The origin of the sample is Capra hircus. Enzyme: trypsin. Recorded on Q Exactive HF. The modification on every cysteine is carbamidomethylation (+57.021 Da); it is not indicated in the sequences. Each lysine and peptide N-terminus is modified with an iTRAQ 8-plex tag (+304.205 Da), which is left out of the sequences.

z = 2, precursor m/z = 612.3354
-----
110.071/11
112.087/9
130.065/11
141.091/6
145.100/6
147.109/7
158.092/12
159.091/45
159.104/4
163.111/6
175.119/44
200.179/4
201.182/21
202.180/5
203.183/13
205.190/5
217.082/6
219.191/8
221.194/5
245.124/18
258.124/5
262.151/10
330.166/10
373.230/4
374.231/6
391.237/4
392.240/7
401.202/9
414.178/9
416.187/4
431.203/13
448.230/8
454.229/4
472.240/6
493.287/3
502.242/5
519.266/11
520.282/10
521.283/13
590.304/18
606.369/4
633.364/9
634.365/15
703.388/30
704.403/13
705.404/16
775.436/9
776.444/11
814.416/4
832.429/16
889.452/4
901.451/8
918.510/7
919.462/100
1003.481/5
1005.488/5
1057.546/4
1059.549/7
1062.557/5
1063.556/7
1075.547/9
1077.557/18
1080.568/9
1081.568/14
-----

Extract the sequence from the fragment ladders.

The precursor at m/z 612.3354, charge 2+, has a neutral mass of 1222.656 Da.

Start at 19.018 (water plus a proton) and follow the y series from the C-terminus:
y1 175.119: +156.101 = R
y2 262.151: +87.032 = S
y3 448.230: +186.079 = W
y4 519.266: +71.036 = A
y5 590.304: +71.038 = A
y6 703.388: +113.084 = L/I
y7 832.429: +129.041 = E
MH+ - last y ion: 391.23 = S with the terminal +304.21

b-ion ladder, read starting at the N-terminus, from a single proton (1.007):
b1 392.240: +391.233 = S with the terminal +304.21
b2 521.283: +129.043 = E
b3 634.365: +113.082 = L/I
b4 705.404: +71.039 = A
b5 776.444: +71.040 = A
Delta (MH+ - H2O - last b): 429.21 = a gap of unknown composition

It matches SELAAWSR, which is 1222.661 Da by calculation. The mass differences alone cannot distinguish L from I.

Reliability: confident
Peak identities: 112.087 Imm-R-NH3, 158.092 y1-NH3, 159.091 Imm-W, 175.119 y1, 245.124 y2-NH3, 258.124 internal AW, 262.151 y2, 392.240 b1, 431.203 y3-NH3, 448.230 y3, 493.287 a2, 502.242 y4-NH3, 519.266 y4, 521.283 b2, 590.304 y5, 606.369 a3, 634.365 b3, 703.388 y6, 705.404 b4, 776.444 b5, 814.416 y7-H2O, 832.429 y7